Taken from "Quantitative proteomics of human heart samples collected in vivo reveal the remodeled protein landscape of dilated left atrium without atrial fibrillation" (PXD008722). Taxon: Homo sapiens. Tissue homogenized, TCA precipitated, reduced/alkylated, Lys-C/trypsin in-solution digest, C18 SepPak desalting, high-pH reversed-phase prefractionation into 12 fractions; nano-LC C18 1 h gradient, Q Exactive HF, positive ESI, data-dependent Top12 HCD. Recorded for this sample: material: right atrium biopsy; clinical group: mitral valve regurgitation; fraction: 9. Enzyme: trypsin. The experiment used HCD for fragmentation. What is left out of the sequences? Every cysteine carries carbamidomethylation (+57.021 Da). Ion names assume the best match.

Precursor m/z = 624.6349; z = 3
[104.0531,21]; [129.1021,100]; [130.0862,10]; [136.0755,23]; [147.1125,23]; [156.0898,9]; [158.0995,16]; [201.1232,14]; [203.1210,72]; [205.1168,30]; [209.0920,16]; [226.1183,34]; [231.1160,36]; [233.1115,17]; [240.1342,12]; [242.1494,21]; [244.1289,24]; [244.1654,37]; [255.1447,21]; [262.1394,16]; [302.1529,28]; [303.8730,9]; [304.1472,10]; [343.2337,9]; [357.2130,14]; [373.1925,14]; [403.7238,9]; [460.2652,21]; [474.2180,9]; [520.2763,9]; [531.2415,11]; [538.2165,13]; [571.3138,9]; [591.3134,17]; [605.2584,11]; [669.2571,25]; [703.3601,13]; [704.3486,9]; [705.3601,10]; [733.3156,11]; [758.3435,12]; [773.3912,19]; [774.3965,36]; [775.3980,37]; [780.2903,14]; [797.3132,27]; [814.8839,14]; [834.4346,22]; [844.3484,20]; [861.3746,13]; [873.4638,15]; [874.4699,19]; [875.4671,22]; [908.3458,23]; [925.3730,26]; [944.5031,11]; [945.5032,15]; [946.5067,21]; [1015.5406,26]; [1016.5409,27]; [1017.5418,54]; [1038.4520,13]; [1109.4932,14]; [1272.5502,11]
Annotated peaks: [(147.1125, "y1 +K"), (262.1394, "y2 +D"), (538.2165, "y4 +M[+15.9949]E"), (669.2571, "y5 +M"), (797.3132, "y6 +Q"), (925.3730, "y7 +Q"), (1038.4520, "y8 +I"), (1109.4932, "y9 +A"), (1272.5502, "y10 +Y"), (758.3435, "y12(2+) +DK"), (814.8839, "y13(2+) +L"), (244.1289, "b2 +DK"), (357.2130, "b3 +L"), (834.4346, "b7"), (129.1021, "y1-18"), (130.0862, "y1-17"), (474.2180, "y4-64"), (605.2584, "y5-64"), (733.3156, "y6-64"), (780.2903, "y6-17"), (861.3746, "y7-64"), (908.3458, "y7-17"), (226.1183, "b2-18"), (373.1925, "b6-18(2+)"), (520.2763, "LDKY internal"), (104.0531, "imm(M)"), (136.0755, "imm(Y)")]
Leading candidate: DKLDKYAIQQMM[+15.9949]EDK
Confidence in the match: 0.95
Also possible: none
Modified residues: oxidation on M12
Error: +1.3 ppm
Matched intensity: 41%
Bonds covered: 11 of 14
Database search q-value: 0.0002
Protein match: Myomesin-2 (MYOM2, P54296)
Protein positions: 124-138
Precursor neutral mass: 1870.883 Da